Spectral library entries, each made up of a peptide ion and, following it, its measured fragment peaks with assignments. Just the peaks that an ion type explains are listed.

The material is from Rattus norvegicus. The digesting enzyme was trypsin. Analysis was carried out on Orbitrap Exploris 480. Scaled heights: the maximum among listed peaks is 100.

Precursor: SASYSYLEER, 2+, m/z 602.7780
131.082 76 a2
136.076 60 Y immonium
159.076 59 b2
175.119 43 y1
215.139 3 int LE-CO
223.108 46 int SY-CO
231.098 3 int EE-CO
243.134 2 int LE
246.109 16 b3
251.103 15 int SY
259.093 2 int EE
304.161 20 y2
320.124 6 int SYS-H2O
338.135 4 int SYS
391.160 3 b4-H2O
433.204 11 y3
514.736 4 y8-H2O^2+
546.289 22 y4
709.352 36 y5
796.384 100 y6
959.447 33 y7
1046.479 57 y8
ID confidence: 99%